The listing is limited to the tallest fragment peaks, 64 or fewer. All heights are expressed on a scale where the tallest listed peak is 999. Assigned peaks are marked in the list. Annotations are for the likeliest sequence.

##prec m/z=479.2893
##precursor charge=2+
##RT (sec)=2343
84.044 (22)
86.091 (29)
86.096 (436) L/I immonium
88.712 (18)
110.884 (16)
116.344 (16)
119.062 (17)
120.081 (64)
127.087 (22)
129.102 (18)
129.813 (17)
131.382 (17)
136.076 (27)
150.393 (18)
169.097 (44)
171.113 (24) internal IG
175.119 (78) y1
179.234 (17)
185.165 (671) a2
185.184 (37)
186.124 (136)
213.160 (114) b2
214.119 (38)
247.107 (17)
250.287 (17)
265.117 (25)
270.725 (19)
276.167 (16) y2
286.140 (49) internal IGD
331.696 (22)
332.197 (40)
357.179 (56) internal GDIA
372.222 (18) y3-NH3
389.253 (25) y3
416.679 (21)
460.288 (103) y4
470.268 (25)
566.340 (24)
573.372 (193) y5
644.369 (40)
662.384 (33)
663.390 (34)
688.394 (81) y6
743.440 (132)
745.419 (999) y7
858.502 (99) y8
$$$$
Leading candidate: VIGDIAITR
How sure: 99%
Other contenders: n/a
Modified residues: none | Calculated monoisotopic mass: 956.5655 Da | Precursor mass error: -1.5 ppm | Matched intensity: 74% | Bonds covered: 8 of 8 | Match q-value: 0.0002 | Precursor neutral mass: 956.564 Da

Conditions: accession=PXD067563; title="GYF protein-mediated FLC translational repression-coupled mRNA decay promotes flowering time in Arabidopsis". Species sampled: Arabidopsis thaliana. Experimental condition: material: seedlings; time: 1 week old; genotype: wild type; treatment: GFP-Trap pull-down; extract: GFP-Trap immunoprecipitate, on-bead digest. The peptides come from proteins digested with trypsin. The peptide ions were fragmented by HCD; the mass spectrometer was Orbitrap Eclipse.